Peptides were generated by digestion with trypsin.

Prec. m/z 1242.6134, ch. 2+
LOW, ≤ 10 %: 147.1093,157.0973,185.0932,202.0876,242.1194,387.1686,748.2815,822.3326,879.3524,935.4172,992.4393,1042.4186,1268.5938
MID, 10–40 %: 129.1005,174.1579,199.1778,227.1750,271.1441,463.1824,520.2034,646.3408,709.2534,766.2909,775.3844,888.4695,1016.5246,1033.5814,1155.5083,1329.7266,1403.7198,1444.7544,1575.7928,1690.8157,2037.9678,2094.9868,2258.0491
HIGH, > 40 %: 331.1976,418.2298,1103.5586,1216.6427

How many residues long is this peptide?
Length: 22 residues.

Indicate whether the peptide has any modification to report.
No, none to report.

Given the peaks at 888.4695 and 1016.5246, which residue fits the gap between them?
The observed gap, 128.0551, agrees with the residue mass of glutamine (Q), 128.0586.

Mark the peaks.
{"y3": 331.20, "y4": 418.23, "y6": 646.34, "y7": 775.38, "y8": 888.47, "y9": 1016.52, "y10": 1103.56, "y11": 1216.64, "y12": 1329.73, "y13": 1444.75, "y14": 1575.79, "y15": 1690.82, "y18": 2037.97, "y19": 2094.99, "y20": 2258.05, "b2": 227.18, "b10": 1155.51, "b11": 1268.59, "a2": 199.18, "internal PS-CO": 157.10, "internal PS": 185.09, "internal PSYD": 463.18, "internal PSYDMD": 709.25}

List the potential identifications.
LLYGPSYDMDLISQIEEVSPSK
Estimated probability: 0.99

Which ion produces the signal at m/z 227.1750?
At m/z 227.1750 the ion is b2, which denotes the first 2 residues (LL), charge 1+.

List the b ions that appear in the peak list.
b2, b10 and b11.

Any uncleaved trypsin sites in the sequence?
No site was missed.

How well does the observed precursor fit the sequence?
Expected m/z 1242.6144; deviation -0.8 ppm.